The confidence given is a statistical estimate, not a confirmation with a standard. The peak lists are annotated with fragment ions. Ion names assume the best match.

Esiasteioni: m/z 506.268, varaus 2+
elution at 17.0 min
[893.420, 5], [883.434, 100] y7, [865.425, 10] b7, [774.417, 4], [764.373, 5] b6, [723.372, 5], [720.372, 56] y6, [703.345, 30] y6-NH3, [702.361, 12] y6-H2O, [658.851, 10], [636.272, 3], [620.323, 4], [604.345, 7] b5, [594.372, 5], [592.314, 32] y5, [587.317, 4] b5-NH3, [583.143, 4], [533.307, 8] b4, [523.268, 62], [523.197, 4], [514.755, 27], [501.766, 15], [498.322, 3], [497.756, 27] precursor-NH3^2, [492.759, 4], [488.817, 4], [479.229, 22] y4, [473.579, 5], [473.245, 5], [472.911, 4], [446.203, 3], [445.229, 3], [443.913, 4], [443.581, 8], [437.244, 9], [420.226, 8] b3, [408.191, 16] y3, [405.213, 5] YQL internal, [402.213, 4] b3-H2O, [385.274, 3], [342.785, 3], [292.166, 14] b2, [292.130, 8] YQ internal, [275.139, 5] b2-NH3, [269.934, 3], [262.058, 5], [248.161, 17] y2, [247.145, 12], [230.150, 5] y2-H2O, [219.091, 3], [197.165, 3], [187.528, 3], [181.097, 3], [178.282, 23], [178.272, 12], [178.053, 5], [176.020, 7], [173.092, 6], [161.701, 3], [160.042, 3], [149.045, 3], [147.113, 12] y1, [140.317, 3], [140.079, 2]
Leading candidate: KYQLAC(cam)TK - firm, 99%
Molecular formula: C44H74N12O13S
Matched intensity: 57%
Cleavages seen: 7 of 7

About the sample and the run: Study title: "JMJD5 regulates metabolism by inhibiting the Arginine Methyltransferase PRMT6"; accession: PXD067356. The study covers Homo sapiens and Mus musculus. Experimental condition: genotype: JMJD5 wild type. The digestion used trypsin. How were the spectra acquired? On Orbitrap Fusion Lumos, using HCD.